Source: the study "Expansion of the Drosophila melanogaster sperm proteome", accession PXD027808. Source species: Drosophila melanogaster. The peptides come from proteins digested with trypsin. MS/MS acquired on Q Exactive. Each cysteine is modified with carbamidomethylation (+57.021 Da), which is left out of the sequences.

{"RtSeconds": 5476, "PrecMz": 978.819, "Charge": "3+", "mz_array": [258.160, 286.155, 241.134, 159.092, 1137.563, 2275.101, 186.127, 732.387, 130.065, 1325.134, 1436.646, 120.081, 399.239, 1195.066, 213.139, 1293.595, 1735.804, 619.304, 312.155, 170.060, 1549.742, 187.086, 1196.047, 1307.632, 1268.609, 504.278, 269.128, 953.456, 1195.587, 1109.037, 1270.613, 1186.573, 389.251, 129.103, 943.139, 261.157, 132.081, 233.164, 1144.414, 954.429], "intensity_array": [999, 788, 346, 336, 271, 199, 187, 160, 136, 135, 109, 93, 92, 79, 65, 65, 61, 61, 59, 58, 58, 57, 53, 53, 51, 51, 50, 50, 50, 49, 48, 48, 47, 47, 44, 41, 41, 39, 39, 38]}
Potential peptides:
1) WVIFDGPVDAVWIENM[Oxidation]NTVLDDNKK (prob. 99%)
Modifications: oxidation on M16
Chemical formula: C133H200N32O41S
Matched intensity: 72%
From protein: Dynein heavy chain at 62B (Dhc62B, Q7KVA7)
Species: Drosophila melanogaster
Precursor neutral mass: 2933.435 Da
Stretches of unproven order: W1-V2, P7-D9, A10-V11, N15-V19, N23-K25
Fragment annotation:
- a2, 258.160
- b2, 286.155
- W immonium, 159.092
- y20^2+, 1137.563
- y6, 732.387
- y23^2+, 1325.134
- y12, 1436.646
- F immonium, 120.081
- b3, 399.239
- y21^2+, 1195.066
- y14, 1735.804
- y5, 619.304
- int. PVD, 312.155
- y13, 1549.742
- y11, 1307.632
- y22^2+, 1268.609
- y4, 504.278
- y16^2+, 953.456
- y19^2+, 1109.037
- y21-17^2+, 1186.573
- y3, 389.251
- y1-18, 129.103
- int. IF, 261.157
- int. IF-28, 233.164